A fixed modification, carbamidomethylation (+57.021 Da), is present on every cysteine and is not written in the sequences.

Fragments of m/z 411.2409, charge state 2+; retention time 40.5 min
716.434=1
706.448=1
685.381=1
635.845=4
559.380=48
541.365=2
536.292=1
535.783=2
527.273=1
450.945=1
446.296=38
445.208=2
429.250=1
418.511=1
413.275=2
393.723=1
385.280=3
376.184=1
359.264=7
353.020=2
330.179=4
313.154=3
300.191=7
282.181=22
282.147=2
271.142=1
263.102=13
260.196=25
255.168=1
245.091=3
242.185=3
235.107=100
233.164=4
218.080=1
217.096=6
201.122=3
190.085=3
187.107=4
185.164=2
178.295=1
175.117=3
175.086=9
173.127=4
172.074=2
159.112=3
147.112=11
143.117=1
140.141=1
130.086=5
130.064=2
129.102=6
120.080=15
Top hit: DFISVIK
ID confidence: 99%
Modified residues: none
Precursor error: -2.7 ppm
Bonds covered: 6 of 6
Measured neutral mass: 820.467 Da
Residues the ladder does not order: none
Annotated peaks: 147.112 -> y1; 260.196 -> y2; 359.264 -> y3; 446.296 -> y4; 559.380 -> y5; 706.448 -> y6; 263.102 -> b2; 376.184 -> b3; 129.102 -> y1-H2O; 130.086 -> y1-NH3; 242.185 -> y2-H2O; 541.365 -> y5-H2O; 245.091 -> b2-H2O; 445.208 -> b4-H2O; 235.107 -> a2; 159.112 -> internal SV-CO; 173.127 -> internal IS-CO; 187.107 -> internal SV; 201.122 -> internal IS; 282.181 -> internal ISV-H2O; 300.191 -> internal ISV; 413.275 -> internal ISVI; 120.080 -> F immonium

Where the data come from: Proteolysis was carried out with trypsin. Spectra were acquired by HCD fragmentation; the instrument was LTQ Orbitrap Elite.